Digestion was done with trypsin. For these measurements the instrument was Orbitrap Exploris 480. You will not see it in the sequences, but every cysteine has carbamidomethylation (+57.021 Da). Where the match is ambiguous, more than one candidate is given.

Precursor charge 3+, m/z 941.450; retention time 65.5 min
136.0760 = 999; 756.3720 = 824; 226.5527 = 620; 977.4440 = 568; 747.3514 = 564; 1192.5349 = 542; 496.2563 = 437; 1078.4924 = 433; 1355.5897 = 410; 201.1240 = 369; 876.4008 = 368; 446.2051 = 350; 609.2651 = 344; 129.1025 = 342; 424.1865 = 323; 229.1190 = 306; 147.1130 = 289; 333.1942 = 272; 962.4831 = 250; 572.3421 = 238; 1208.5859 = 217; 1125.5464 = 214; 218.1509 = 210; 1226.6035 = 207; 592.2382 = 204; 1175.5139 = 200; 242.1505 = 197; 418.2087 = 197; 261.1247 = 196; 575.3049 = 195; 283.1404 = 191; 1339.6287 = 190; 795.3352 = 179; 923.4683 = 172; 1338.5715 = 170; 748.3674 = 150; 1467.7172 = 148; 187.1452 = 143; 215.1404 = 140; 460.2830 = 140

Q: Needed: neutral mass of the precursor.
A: Computed: 2821.328 Da. Method: (m/z − 1.00728) × 3.

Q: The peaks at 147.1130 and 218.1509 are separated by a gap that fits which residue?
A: Gap 71.0379: alanine (A), residue mass 71.0371.

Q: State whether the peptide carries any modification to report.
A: No reportable modification.

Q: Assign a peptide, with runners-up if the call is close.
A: EVIEKEYAYTLQYNTTEGDDELAK
Assignment confidence: near certain

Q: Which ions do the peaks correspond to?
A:
immonium Y: 136.0760
y9: 977.4440
y7: 747.3514
y11: 1192.5349
y10: 1078.4924
y12: 1355.5897
a2: 201.1240
y8: 876.4008
y1-H2O: 129.1025
b2: 229.1190
y1: 147.1130
b8: 962.4831
b10-H2O: 1208.5859
b9: 1125.5464
y2: 218.1509
b10: 1226.6035
y11-NH3: 1175.5139
internal-LQ: 242.1505
y5: 575.3049
y12-NH3: 1338.5715
internal-TL-CO: 187.1452
internal-TL: 215.1404
y4: 460.2830

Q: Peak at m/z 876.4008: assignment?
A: Ion y8 is the peak at m/z 876.4008: the last 8 residues (EGDDELAK), charge 1+.

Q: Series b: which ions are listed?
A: b2, b8, b9 and b10.

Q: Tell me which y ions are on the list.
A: y1, y2, y4, y5, y7, y8, y9, y10, y11 and y12.

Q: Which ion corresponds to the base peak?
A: m/z: 136.0760 | Ion: immonium Y | Description: the immonium ion of tyrosine